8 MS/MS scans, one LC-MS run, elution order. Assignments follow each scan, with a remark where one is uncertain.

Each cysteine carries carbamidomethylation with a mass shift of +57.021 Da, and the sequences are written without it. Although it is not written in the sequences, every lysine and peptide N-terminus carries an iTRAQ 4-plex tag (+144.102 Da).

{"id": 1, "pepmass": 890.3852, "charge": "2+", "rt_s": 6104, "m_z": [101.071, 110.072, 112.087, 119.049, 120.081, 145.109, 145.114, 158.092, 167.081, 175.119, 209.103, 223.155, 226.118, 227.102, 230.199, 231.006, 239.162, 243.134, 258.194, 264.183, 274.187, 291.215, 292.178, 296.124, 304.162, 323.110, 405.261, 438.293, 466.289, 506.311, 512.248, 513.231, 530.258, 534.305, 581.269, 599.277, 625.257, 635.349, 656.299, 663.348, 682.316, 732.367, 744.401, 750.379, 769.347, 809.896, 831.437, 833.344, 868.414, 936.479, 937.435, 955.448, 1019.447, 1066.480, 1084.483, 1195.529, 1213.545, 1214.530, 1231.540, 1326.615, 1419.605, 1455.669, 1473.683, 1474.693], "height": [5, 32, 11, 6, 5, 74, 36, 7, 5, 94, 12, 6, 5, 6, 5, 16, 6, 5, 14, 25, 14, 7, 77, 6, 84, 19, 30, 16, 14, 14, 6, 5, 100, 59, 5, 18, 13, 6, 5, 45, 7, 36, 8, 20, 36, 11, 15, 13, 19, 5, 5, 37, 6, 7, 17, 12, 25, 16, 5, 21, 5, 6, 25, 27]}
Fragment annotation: 175.119 = y1 | 304.162 = y2 | 530.258 = y4 | 292.178 = b1 | 405.261 = b2 | 534.305 = b3 | 663.348 = b4 | 750.379 = b5 | 936.479 = b7 | 158.092 = y1-NH3 | 512.248 = y4-H2O | 513.231 = y4-NH3 | 599.277 = y5-H3PO4 | 833.344 = y7-H3PO4 | 1019.447 = y9-H3PO4 | 732.367 = b5-H2O | 831.437 = b6-H2O | 264.183 = a1 | 506.311 = a3 | 635.349 = a4 | 227.102 = internal PE | 243.134 = internal LE | 112.087 = imm R-NH3 | 120.081 = imm F | 145.109 = tag ion
Assignment: FLEESVSM[Oxidation]S[Phospho]PEER (0.99)
PTMs: oxidation on M8 and phosphorylation on S9 | Precursor mass error: +0.1 ppm | Intensity explained: 59% | Stretches of unproven order: V6-S7, M8-S9, P10-E11

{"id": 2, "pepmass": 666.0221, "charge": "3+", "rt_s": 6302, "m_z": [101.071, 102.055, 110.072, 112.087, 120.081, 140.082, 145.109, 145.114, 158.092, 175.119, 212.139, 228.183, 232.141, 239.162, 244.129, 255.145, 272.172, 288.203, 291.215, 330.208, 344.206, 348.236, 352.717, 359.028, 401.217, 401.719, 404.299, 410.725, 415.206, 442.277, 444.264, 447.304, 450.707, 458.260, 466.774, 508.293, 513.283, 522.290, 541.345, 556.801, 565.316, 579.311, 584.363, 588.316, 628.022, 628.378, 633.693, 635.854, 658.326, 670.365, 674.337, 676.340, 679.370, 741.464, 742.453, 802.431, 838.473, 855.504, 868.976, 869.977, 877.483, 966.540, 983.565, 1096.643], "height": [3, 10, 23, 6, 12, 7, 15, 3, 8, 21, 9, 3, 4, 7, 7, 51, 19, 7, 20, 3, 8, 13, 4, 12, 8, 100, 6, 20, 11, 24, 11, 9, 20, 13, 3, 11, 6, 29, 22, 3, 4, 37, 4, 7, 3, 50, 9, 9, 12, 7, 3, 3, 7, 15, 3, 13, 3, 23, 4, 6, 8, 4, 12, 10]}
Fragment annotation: 175.119 = y1 | 272.172 = y2 | 442.277 = y4 | 541.345 = y5 | 628.378 = y6 | 741.464 = y7 | 855.504 = y8 | 983.565 = y9 | 1096.643 = y10 | 232.141 = b1 | 450.707 = b5++ | 158.092 = y1-NH3 | 255.145 = y2-NH3 | 838.473 = y8-NH3 | 966.540 = y9-NH3 | 415.206 = b3-H3PO4 | 344.206 = b4-H3PO4++ | 802.431 = b5-H3PO4 | 401.719 = b5-H3PO4++ | 458.260 = b6-H3PO4++ | 522.290 = b7-H3PO4++ | 579.311 = b8-H3PO4++ | 635.854 = b9-H3PO4++ | 679.370 = b10-H3PO4++ | 244.129 = internal SVG | 101.071 = imm Q | 112.087 = imm R-NH3 | 145.109 = tag ion
Assignment: SNS[Phospho]KDIQNLSVGLPR (0.70); S[Phospho]NSKDIQNLSVGLPR (0.30)
Localization is not certain.

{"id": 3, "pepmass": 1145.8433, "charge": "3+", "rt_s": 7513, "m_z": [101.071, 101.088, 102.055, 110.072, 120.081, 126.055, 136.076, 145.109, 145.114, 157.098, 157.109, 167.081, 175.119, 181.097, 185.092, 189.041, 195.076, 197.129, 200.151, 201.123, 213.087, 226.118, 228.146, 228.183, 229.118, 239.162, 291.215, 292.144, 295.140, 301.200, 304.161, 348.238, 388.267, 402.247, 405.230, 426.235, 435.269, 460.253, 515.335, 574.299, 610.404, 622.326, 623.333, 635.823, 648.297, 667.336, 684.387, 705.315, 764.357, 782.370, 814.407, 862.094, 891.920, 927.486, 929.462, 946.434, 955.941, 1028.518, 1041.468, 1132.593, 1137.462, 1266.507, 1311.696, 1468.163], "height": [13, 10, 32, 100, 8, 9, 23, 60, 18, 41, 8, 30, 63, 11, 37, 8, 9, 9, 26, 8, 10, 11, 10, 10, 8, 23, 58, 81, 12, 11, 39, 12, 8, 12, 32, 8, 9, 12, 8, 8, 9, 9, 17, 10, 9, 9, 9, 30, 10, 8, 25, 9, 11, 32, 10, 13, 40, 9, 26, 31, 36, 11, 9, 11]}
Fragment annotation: 175.119 = y1 | 304.161 = y2 | 648.297 = y6 | 705.315 = y7 | 1137.462 = y11 | 1266.507 = y12 | 1041.468 = y18++ | 292.144 = b1 | 405.230 = b2 | 782.370 = b5 | 157.109 = y1-H2O | 946.434 = y16-H2O++ | 684.387 = b5-H3PO4 | 764.357 = b5-H2O | 1028.518 = b8-H3PO4 | 955.941 = b14-NH3++ | 515.335 = internal KEL | 574.299 = internal GDEK | 101.071 = imm Q | 102.055 = imm E | 145.109 = tag ion
Assignment: M[Oxidation]LPS[Phospho]LQESLDGDEKELESSEEGGSAEER (0.90)
PTMs: oxidation on M1 and phosphorylation on S4 | Precursor mass error: -2.4 ppm | Intensity explained: 42% | Stretches of unproven order: P3-L5, Q6-D10, G11-L16, S18-E21, G23-E26

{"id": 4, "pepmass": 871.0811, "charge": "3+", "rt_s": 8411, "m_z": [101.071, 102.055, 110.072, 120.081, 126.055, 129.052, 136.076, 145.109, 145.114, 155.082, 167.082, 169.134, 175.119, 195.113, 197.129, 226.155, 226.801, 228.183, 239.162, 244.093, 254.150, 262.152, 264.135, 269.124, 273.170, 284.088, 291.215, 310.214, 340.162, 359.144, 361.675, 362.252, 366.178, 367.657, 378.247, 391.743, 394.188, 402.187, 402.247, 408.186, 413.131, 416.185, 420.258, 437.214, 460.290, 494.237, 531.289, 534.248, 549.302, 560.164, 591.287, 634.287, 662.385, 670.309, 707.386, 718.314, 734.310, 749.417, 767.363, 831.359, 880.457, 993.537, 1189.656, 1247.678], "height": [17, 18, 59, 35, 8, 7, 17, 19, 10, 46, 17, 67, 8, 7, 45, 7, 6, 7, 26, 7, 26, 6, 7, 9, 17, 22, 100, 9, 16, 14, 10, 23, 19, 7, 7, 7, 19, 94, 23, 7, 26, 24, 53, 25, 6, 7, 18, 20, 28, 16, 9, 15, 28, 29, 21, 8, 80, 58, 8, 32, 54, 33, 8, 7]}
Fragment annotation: 291.215 = y1 | 420.258 = y2 | 549.302 = y3 | 662.385 = y4 | 749.417 = y5 | 880.457 = y6 | 993.537 = y7 | 1189.656 = y9 | 273.170 = b1 | 534.248 = b3 | 402.247 = y2-H2O | 531.289 = y3-H2O | 707.386 = y12-H2O++ | 734.310 = b5-H3PO4 | 831.359 = b6-H3PO4 | 155.082 = internal PG | 169.134 = internal PV-CO | 195.113 = internal PP | 197.129 = internal PV | 254.150 = internal GPV | 269.124 = internal PGN | 310.214 = internal PVI | 340.162 = internal PGNA | 366.178 = internal PPGN | 437.214 = internal PPGNA | 494.237 = internal PPGNAG | 101.071 = imm Q | 102.055 = imm E | 145.109 = tag ion
Assignment: QM[Oxidation]NMS[Phospho]PPPGNAGPVIMSLEEK (0.95)
PTMs: oxidation on M2 and phosphorylation on S5 | Precursor mass error: +3.0 ppm | Intensity explained: 61% | Stretches of unproven order: M2-N3, M4-G12, P13-V14

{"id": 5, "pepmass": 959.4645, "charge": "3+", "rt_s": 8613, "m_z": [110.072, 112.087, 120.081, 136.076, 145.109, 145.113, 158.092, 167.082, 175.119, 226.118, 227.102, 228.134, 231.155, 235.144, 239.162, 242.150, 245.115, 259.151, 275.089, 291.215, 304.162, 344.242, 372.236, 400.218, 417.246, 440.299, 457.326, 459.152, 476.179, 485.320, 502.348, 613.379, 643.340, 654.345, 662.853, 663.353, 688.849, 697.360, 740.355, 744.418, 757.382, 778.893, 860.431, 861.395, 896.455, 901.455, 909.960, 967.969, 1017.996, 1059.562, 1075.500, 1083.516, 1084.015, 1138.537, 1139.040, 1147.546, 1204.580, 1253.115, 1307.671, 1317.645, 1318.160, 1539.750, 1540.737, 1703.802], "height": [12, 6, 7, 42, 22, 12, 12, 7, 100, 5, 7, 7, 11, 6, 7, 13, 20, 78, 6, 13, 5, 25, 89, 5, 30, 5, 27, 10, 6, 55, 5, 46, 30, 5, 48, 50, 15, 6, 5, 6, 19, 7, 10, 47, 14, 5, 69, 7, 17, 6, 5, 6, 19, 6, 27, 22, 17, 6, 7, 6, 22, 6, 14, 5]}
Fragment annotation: 175.119 = y1 | 304.162 = y2 | 417.246 = y3 | 643.340 = y5 | 757.382 = y6 | 662.853 = y11++ | 259.151 = b1 | 372.236 = b2 | 485.320 = b3 | 613.379 = b4 | 744.418 = b5 | 1059.562 = b8 | 158.092 = y1-NH3 | 400.218 = y3-NH3 | 740.355 = y6-NH3 | 896.455 = y7-NH3 | 1307.671 = y11-NH3 | 654.345 = y11-NH3++ | 697.360 = y12-H3PO4++ | 778.893 = y13-H3PO4++ | 860.431 = y14-H3PO4++ | 909.960 = y15-H3PO4++ | 1017.996 = y17-H3PO4++ | 1083.516 = y18-H3PO4++ | 1147.546 = y19-H3PO4++ | 231.155 = a1 | 344.242 = a2 | 457.326 = a3 | 227.102 = internal PE | 242.150 = internal LQ | 476.179 = internal QMTD | 112.087 = imm R-NH3 | 136.076 = imm Y | 145.109 = tag ion | 663.353 = y11++ 13C
Assignment: NLLQMTDVYYS[Phospho]PTNVRNPELER (0.99)
PTMs: phosphorylation on S11 | Precursor mass error: +0.7 ppm | Intensity explained: 73% | Stretches of unproven order: T6-V8, Y9-S11, P12-R16, P18-E19

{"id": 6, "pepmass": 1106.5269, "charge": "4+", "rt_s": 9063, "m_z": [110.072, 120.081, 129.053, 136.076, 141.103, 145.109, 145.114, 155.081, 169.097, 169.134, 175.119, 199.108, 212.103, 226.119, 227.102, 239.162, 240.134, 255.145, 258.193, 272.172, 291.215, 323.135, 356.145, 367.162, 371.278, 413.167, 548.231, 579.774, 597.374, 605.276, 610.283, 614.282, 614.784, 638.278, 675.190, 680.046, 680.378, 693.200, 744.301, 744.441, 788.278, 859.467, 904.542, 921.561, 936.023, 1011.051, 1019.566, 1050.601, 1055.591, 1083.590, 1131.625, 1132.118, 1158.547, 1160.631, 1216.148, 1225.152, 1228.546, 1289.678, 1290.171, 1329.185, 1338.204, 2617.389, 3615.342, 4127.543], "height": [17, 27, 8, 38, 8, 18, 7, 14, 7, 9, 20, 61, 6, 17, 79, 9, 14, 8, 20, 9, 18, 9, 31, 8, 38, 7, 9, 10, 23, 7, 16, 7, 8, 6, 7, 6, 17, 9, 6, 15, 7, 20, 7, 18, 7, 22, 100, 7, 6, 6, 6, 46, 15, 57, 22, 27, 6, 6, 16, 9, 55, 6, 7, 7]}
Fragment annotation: 175.119 = y1 | 272.172 = y2 | 921.561 = y8 | 1050.601 = y9 | 1019.566 = y17++ | 680.046 = y17+++ | 1083.590 = y19++ | 1132.118 = y20++ | 1160.631 = y21++ | 1225.152 = y22++ | 1289.678 = y23++ | 1338.204 = y24++ | 258.193 = b1 | 371.278 = b2 | 597.374 = b4 | 744.441 = b5 | 859.467 = b6 | 255.145 = y2-NH3 | 904.542 = y8-NH3 | 1011.051 = y17-NH3++ | 1216.148 = y22-H2O++ | 1329.185 = y24-H2O++ | 1158.547 = b9-H3PO4 | 141.103 = internal AP-CO | 155.081 = internal GP | 169.097 = internal AP | 199.108 = internal PE-CO | 212.103 = internal GPG | 226.119 = internal PGA | 227.102 = internal PE | 240.134 = internal APA | 356.145 = internal PEE | 413.167 = internal PEEG | 120.081 = imm F | 136.076 = imm Y | 145.109 = tag ion | 1290.171 = y23++ 13C
Assignment: LLPEFDDS[Phospho]DYDDVPEEGPGAPASVMTKEEPLPSRVPR (0.85)
PTMs: phosphorylation on S8 | Precursor mass error: -1.7 ppm | Intensity explained: 79% | Stretches of unproven order: P3-E4, D7-V13, G19-A20, P21-E28, P30-V35

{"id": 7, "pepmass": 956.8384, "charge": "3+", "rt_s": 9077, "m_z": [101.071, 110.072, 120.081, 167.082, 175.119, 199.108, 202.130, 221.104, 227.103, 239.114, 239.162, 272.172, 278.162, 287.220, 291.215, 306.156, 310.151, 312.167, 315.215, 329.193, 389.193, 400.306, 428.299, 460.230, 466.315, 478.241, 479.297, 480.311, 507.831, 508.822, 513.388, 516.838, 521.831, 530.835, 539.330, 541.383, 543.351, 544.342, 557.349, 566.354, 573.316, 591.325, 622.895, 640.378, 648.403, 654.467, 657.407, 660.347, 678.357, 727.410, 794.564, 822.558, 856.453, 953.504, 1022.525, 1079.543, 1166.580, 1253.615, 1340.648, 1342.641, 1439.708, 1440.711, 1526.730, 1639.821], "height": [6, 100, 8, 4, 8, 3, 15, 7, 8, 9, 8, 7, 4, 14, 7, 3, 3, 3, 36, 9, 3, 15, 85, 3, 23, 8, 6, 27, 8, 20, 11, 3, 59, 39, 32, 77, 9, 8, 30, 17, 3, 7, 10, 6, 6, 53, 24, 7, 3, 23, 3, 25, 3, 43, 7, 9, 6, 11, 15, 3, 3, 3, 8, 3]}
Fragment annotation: 175.119 = y1 | 272.172 = y2 | 329.193 = y3 | 539.330 = y5 | 640.378 = y6 | 727.410 = y7 | 856.453 = y8 | 953.504 = y9 | 202.130 = b1 | 315.215 = b2 | 428.299 = b3 | 541.383 = b4 | 654.467 = b5 | 822.558 = b7 | 480.311 = b8++ | 530.835 = b9++ | 566.354 = b10++ | 622.895 = b11++ | 312.167 = y3-NH3 | 1022.525 = y10-H3PO4 | 1079.543 = y11-H3PO4 | 1166.580 = y12-H3PO4 | 1253.615 = y13-H3PO4 | 1340.648 = y14-H3PO4 | 1439.708 = y15-H3PO4 | 1639.821 = y17-H3PO4 | 521.831 = b9-H2O++ | 557.349 = b10-H2O++ | 657.407 = b12-H2O++ | 287.220 = a2 | 400.306 = a3 | 513.388 = a4 | 794.564 = a7 | 199.108 = internal TP | 221.104 = internal HT-H2O | 227.103 = internal PE | 239.114 = internal HT | 306.156 = internal PAH | 310.151 = internal AHT | 478.241 = internal PAHTA | 591.325 = internal PAHTAL | 110.072 = imm H | 1440.711 = y15-H3PO4 13C
Assignment: GILILPAHTALSVSSSGS[Phospho]PESTPLGPR (0.98)
PTMs: phosphorylation on S18 | Precursor mass error: +0.6 ppm | Intensity explained: 85% | Stretches of unproven order: P6-A7, S12-S18, P23-L24

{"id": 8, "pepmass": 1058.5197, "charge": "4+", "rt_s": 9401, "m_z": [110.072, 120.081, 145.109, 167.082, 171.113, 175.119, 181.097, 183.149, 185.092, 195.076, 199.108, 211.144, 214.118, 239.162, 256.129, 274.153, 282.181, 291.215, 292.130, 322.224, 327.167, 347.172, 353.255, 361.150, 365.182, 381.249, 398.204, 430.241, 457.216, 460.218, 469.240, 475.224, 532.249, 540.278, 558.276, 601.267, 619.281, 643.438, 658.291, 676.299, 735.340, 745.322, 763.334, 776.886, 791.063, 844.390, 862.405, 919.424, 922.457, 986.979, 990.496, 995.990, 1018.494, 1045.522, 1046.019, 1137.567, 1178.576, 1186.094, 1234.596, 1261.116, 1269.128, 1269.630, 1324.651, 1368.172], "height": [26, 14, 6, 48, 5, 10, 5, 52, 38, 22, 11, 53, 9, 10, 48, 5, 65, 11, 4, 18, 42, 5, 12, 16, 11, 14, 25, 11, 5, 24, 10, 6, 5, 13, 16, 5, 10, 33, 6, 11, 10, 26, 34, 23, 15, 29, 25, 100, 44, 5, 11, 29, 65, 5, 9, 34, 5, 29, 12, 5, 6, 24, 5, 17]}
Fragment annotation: 175.119 = y1 | 430.241 = y4 | 776.886 = y13++ | 922.457 = y16++ | 995.990 = y17++ | 1045.522 = y18++ | 1137.567 = y20++ | 1186.094 = y21++ | 791.063 = y21+++ | 274.153 = b1 | 475.224 = b3 | 532.249 = b4 | 619.281 = b5 | 676.299 = b6 | 763.334 = b7 | 862.405 = b8 | 919.424 = b9 | 1018.494 = b10 | 986.979 = y17-H2O++ | 1269.128 = y23-H3PO4++ | 1368.172 = y25-H3PO4++ | 457.216 = b3-H2O | 601.267 = b5-H2O | 658.291 = b6-H2O | 745.322 = b7-H2O | 844.390 = b8-H2O | 735.340 = a7 | 990.496 = a10 | 167.082 = internal PS-H2O | 171.113 = internal AV | 181.097 = internal PT-H2O | 183.149 = internal PI-CO | 185.092 = internal PS | 199.108 = internal PT | 211.144 = internal PI | 256.129 = internal PAS | 282.181 = internal PIA | 381.249 = internal VPIA | 110.072 = imm H | 120.081 = imm F | 145.109 = tag ion | 1046.019 = y18++ 13C
Assignment: ENSGSGSVGVPIAVPTPS[Phospho]PPSVFPGHPVQFYSMNRPASR (0.85); ENSGSGSVGVPIAVPT[Phospho]PSPPSVFPGHPVQFYSMNRPASR (0.10)
Localization is not certain.
PTMs: phosphorylation on S18 | Precursor mass error: +0.4 ppm | Intensity explained: 75% | Stretches of unproven order: N2-S3, P11-S18, P20-S21, P24-H26, P27-R35, P36-S38

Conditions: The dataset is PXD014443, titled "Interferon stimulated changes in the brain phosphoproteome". Sampled organism(s): Mus musculus. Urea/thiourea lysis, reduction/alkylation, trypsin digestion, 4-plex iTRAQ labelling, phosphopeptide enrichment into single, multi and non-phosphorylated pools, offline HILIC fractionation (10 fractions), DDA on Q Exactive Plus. Conditions of this sample: material: primary astrocytes; extract: singly phosphorylated peptides; fraction: 2. Proteolysis was carried out with trypsin.